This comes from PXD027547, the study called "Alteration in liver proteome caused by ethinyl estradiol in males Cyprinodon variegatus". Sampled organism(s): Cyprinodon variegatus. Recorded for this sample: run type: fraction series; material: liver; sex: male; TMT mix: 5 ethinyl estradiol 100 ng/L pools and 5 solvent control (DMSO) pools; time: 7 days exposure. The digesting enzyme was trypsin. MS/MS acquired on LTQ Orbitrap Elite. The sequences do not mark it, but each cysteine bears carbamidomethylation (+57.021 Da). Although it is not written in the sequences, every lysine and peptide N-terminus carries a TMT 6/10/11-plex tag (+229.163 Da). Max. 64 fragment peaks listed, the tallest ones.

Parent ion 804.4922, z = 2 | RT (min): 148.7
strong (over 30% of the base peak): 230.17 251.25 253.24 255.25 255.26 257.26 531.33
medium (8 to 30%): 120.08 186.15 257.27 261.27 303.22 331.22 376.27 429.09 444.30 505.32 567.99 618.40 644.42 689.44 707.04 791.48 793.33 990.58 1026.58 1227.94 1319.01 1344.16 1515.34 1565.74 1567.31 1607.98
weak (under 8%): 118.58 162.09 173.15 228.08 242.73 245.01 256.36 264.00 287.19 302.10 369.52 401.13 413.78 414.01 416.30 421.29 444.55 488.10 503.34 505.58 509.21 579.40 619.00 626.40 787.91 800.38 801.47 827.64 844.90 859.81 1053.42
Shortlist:
1. TISLFQAIEK	firm
PTMs: only the fixed ones
Matched intensity: 32%
Backbone bonds with an ion: 9 of 9
From protein: Desmoplakin a (A0A3Q2DHX6)
Location: 1742-1751
Precursor neutral mass: 1606.970 Da
Residues whose order the peaks leave open: none
Interpreted peaks: 120.08 [imm. F]; 230.17 [tag ion]; 303.22 [a1+]; 331.22 [b1+]; 376.27 [y1+]; 416.30 [a2+]; 444.30 [b2+]; 503.34 [a3+]; 505.32 [y2+]; 531.33 [b3+]; 618.40 [y3+]; 626.40 [b4-H2O+]; 644.42 [b4+]; 689.44 [y4+]; 791.48 [b5+]; 990.58 [b7+]; 1607.98 [p+]